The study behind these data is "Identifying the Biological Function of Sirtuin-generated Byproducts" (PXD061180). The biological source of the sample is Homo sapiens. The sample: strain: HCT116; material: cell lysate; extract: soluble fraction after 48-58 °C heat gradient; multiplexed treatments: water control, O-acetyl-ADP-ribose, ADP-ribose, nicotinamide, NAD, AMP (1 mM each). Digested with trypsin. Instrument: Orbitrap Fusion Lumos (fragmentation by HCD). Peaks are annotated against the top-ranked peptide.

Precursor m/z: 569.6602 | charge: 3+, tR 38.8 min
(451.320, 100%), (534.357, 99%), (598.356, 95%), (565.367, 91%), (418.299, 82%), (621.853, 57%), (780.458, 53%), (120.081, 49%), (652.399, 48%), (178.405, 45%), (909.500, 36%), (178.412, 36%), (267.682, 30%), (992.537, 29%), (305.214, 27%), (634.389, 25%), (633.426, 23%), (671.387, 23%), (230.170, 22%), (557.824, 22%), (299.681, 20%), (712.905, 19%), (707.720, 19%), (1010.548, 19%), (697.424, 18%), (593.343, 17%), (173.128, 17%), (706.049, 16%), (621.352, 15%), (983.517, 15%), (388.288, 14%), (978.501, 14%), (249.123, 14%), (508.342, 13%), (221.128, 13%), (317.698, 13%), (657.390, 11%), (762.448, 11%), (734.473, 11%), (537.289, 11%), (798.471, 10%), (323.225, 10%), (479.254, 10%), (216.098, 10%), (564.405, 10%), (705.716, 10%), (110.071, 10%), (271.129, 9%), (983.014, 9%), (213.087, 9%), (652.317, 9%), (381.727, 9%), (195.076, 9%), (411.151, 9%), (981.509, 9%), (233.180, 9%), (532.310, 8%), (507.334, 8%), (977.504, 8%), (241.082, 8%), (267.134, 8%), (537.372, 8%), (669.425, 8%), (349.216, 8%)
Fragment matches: {"y1+": 451.320, "y2+": 598.356, "y2++": 299.681, "y3+": 697.424, "y3++": 349.216, "y4+": 798.471, "b1+": 418.299, "b2+": 565.367, "b3+": 652.399, "b4+": 780.458, "b5+": 909.500, "b6+": 1010.548, "y2-CH4SO+": 534.357, "y2-CH4SO++": 267.682, "y3-CH4SO+": 633.426, "y4-CH4SO+": 734.473, "b3-H2O+": 634.389, "b4-H2O+": 762.448, "b6-H2O+": 992.537, "a2+": 537.372, "internal SQ": 216.098, "imm. F": 120.081, "tag ion": 305.214}
Putative IDs:
1. [TMTpro]-LFSQETVM[Oxidation]K[TMTpro] (99%)
Modifications: a TMTpro tag on the N-terminus, oxidation on M8 and a TMTpro tag on K9 | Molecular formula: C64[13C]14H129N13[15N]4O22S | Matched intensity: 60% | Bond coverage: 8 of 8 | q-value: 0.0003 | Measured neutral mass: 1705.959 Da